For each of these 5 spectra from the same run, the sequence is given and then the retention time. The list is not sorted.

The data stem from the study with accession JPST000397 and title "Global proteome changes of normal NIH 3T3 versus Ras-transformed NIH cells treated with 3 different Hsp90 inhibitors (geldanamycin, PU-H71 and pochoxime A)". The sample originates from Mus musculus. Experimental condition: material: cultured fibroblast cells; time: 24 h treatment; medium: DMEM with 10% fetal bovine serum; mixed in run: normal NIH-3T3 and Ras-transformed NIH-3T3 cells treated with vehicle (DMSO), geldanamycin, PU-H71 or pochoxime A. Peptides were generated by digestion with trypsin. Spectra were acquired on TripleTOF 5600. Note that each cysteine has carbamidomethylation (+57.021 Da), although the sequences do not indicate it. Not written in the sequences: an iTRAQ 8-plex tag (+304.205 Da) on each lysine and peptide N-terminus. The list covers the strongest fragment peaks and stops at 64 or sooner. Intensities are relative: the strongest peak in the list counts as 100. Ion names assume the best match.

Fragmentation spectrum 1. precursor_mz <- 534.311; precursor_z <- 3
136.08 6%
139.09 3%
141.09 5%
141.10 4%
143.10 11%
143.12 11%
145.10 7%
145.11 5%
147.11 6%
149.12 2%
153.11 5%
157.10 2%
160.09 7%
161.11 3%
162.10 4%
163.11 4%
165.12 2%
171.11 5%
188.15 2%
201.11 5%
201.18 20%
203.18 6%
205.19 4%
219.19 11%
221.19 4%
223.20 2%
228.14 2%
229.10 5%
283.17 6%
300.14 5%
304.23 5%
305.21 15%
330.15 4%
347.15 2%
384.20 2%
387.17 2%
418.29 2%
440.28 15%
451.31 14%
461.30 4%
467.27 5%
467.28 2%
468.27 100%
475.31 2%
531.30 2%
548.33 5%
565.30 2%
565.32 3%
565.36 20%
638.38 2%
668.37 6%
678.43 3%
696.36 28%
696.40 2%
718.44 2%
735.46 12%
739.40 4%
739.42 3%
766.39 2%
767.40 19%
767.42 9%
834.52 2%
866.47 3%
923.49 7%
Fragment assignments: 136.08 -> immonium Y, 143.12 -> int AV-CO, 157.10 -> int VG, 171.11 -> int AV, 229.10 -> int PM, 305.21 -> whole tag, 440.28 -> a1, 451.31 -> y1, 468.27 -> b1, 548.33 -> y2-NH3, 565.32 -> b2, 565.36 -> y2, 668.37 -> a3, 678.43 -> y3, 696.36 -> b3, 718.44 -> y4-NH3, 735.46 -> y4, 739.40 -> a4, 767.40 -> b4, 834.52 -> y5, 866.47 -> b5, 923.49 -> b6
Peptide: YPMAVGLNK - 0.99
RT: 29.2 min

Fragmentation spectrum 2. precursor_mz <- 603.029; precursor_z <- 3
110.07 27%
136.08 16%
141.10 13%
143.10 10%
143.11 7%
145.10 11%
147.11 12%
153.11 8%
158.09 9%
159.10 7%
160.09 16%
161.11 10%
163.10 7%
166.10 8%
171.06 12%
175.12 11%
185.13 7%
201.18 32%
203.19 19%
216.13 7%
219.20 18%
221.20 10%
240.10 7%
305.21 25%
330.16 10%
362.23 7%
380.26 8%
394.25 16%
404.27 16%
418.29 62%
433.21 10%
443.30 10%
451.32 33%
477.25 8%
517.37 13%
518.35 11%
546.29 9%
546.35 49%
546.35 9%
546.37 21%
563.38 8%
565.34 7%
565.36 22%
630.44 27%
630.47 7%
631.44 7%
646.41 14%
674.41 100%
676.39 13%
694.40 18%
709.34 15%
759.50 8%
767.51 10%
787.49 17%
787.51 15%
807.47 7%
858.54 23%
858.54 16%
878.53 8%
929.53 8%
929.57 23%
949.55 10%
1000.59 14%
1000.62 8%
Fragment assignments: 305.21 -> whole tag, 418.29 -> b1, 451.32 -> y1, 518.35 -> a2, 546.35 -> b2, 565.36 -> y2, 646.41 -> a3, 674.41 -> b3, 676.39 -> y3-H2O, 694.40 -> y3, 759.50 -> a4, 787.49 -> b4, 858.54 -> b5, 878.53 -> y5, 929.57 -> b6, 949.55 -> y6, 1000.62 -> b7
Peptide: LQQIAAALENK - 0.99
RT: 46.7 min

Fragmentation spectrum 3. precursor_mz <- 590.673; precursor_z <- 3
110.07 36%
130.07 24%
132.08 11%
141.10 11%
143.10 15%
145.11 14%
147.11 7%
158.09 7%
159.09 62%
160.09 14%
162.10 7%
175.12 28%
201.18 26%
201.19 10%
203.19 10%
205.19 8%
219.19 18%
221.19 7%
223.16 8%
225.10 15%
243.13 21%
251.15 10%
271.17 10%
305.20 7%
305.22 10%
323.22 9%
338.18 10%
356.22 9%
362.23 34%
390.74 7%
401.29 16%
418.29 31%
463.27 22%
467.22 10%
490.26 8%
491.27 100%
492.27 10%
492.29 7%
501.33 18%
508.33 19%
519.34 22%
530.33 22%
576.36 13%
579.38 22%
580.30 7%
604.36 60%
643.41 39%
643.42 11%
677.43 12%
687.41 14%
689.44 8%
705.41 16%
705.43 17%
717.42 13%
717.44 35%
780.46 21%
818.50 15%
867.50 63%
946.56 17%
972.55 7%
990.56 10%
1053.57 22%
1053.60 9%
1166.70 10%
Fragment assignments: 110.07 -> immonium H, 159.09 -> immonium W, 175.12 -> y1, 223.16 -> int HL-CO, 225.10 -> int SH, 243.13 -> int EI, 251.15 -> int HL, 271.17 -> y2-NH3, 362.23 -> b1, 390.74 -> y6++, 401.29 -> y3, 467.22 -> int SHLE, 491.27 -> b2, 530.33 -> y4, 576.36 -> a3, 604.36 -> b3, 643.41 -> y5, 689.44 -> a4, 717.44 -> b4, 780.46 -> y6, 867.50 -> y7, 972.55 -> b6-H2O, 990.56 -> b6, 1053.57 -> y8
Peptide: GEILWSHLELLR - 0.99
RT: 46.8 min

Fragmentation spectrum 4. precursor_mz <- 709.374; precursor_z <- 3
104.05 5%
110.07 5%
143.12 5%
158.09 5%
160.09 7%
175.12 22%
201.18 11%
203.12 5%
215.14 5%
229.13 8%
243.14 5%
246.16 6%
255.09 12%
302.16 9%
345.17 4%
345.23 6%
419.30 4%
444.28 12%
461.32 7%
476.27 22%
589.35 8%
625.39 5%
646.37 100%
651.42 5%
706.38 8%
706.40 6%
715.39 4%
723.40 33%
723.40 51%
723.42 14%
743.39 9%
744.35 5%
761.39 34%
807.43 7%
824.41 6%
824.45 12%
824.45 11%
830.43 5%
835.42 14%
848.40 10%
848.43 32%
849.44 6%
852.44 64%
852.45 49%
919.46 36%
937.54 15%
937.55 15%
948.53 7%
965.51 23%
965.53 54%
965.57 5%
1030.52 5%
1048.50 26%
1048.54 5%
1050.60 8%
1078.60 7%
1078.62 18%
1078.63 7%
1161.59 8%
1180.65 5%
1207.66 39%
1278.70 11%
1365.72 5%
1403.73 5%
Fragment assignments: 104.05 -> immonium M, 158.09 -> y1-NH3, 175.12 -> y1, 229.13 -> y2-NH3, 246.16 -> y2, 345.23 -> y3, 476.27 -> y4, 589.35 -> y5, 646.37 -> y6, 706.38 -> b3-NH3, 723.40 -> b3, 743.39 -> y7-H2O, 761.39 -> y7, 824.41 -> y15-H2O++, 824.45 -> a4, 830.43 -> y8-H2O, 835.42 -> b4-NH3, 848.43 -> y8, 852.45 -> b4, 919.46 -> y9, 937.54 -> a5, 948.53 -> b5-NH3, 965.53 -> b5, 1048.50 -> y10, 1078.62 -> b6, 1161.59 -> y11, 1207.66 -> b7, 1278.70 -> b8, 1365.72 -> b9, 1403.73 -> y13
Peptide: RFDEILEASDGIMVAR - 0.99
RT: 40.0 min

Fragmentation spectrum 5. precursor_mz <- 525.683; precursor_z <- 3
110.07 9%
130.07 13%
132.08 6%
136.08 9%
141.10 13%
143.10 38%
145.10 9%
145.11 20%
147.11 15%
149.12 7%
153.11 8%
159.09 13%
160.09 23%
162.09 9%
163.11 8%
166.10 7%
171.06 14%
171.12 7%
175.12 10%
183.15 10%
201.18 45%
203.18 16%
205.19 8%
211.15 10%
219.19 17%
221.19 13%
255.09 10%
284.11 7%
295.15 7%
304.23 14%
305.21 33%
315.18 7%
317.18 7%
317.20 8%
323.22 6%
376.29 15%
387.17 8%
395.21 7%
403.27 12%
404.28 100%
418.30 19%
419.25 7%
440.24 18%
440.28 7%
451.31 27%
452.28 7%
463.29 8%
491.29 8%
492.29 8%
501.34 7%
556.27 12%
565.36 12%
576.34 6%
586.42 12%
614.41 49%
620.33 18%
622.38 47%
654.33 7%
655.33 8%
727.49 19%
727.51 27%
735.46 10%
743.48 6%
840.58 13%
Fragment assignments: 305.21 -> whole tag, 418.30 -> b1, 451.31 -> y1, 565.36 -> y2, 586.42 -> a3, 614.41 -> b3, 622.38 -> y3, 727.51 -> b4, 735.46 -> y4, 840.58 -> b5
Peptide: IPVLLLGNK - 0.99
RT: 40.3 min